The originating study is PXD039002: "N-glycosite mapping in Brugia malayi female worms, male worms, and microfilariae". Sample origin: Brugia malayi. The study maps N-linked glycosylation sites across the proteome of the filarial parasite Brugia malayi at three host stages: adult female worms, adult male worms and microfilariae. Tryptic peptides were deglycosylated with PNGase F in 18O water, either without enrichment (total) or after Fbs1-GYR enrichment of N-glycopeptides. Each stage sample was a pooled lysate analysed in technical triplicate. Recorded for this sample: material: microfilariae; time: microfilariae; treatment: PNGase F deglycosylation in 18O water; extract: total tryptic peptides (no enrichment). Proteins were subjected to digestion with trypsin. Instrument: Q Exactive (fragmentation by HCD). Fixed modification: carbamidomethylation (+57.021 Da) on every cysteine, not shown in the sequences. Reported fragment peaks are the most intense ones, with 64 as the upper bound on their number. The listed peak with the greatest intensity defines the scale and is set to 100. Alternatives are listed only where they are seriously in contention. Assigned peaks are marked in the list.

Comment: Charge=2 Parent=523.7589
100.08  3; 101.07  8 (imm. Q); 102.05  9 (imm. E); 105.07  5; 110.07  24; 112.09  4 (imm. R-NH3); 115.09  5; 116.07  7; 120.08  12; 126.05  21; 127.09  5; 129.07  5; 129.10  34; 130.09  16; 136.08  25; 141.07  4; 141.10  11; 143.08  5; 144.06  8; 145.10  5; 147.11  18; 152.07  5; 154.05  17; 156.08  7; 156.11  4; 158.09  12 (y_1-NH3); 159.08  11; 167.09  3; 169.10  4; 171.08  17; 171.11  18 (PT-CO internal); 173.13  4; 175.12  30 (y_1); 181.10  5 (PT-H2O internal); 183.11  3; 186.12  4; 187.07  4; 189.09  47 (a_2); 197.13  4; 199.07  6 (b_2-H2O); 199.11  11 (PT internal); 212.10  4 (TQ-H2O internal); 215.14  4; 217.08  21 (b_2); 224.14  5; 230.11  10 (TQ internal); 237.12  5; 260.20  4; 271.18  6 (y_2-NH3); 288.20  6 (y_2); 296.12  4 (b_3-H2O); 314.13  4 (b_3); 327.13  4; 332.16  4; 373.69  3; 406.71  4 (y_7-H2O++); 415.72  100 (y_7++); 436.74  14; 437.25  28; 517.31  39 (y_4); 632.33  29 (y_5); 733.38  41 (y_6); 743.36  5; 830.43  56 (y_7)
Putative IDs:
- SEPTDTQIR - 0.99
Error: -0.7 ppm | Intensity explained: 56% | Bond coverage: 6 of 8 | Observed mass: 1045.503 Da | Residues the ladder does not order: S1-E2, T6-Q7